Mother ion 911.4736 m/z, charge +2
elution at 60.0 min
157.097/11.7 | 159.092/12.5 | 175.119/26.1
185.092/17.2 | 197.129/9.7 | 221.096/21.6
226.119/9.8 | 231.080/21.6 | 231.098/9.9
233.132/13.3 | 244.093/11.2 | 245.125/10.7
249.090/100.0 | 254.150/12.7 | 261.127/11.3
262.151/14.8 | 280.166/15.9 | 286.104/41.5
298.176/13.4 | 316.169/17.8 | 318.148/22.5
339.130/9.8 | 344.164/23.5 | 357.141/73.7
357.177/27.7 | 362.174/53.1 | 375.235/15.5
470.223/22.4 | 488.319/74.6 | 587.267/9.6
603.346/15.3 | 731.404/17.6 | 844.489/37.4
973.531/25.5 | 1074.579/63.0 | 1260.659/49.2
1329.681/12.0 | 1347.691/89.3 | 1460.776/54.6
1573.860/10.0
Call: M[Oxidation]TILSWTEIQDIISR
Match confidence: confident
Other candidates: none in contention
Molecular formula: C80H132N20O26S
Theoretical neutral mass: 1820.9342 Da
Bond coverage: 13 of 14
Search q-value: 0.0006
Observed mass: 1820.933 Da
Residues the ladder does not order: M1-T2
Ion assignments:
157.097/11.7 [n/a] | 159.092/12.5 [immonium W] | 175.119/26.1 [y1]
185.092/17.2 [b2-CH4SO] | 197.129/9.7 [n/a] | 221.096/21.6 [a2]
226.119/9.8 [n/a] | 231.080/21.6 [b2-H2O] | 231.098/9.9 [internal TE]
233.132/13.3 [n/a] | 244.093/11.2 [internal QD] | 245.125/10.7 [y2-NH3]
249.090/100.0 [b2] | 254.150/12.7 [n/a] | 261.127/11.3 [n/a]
262.151/14.8 [y2] | 280.166/15.9 [n/a] | 286.104/41.5 [n/a]
298.176/13.4 [b3-CH4SO] | 316.169/17.8 [n/a] | 318.148/22.5 [n/a]
339.130/9.8 [n/a] | 344.164/23.5 [b3-H2O] | 357.141/73.7 [n/a]
357.177/27.7 [internal IQD] | 362.174/53.1 [b3] | 375.235/15.5 [y3]
470.223/22.4 [n/a] | 488.319/74.6 [y4] | 587.267/9.6 [n/a]
603.346/15.3 [y5] | 731.404/17.6 [y6] | 844.489/37.4 [y7]
973.531/25.5 [y8] | 1074.579/63.0 [y9] | 1260.659/49.2 [y10]
1329.681/12.0 [y11-H2O] | 1347.691/89.3 [y11] | 1460.776/54.6 [y12]
1573.860/10.0 [y13]

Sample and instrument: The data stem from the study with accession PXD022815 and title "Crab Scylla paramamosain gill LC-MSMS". Material from Scylla paramamosain was analysed. Protease: trypsin. Instrument: Orbitrap Fusion Lumos, HCD.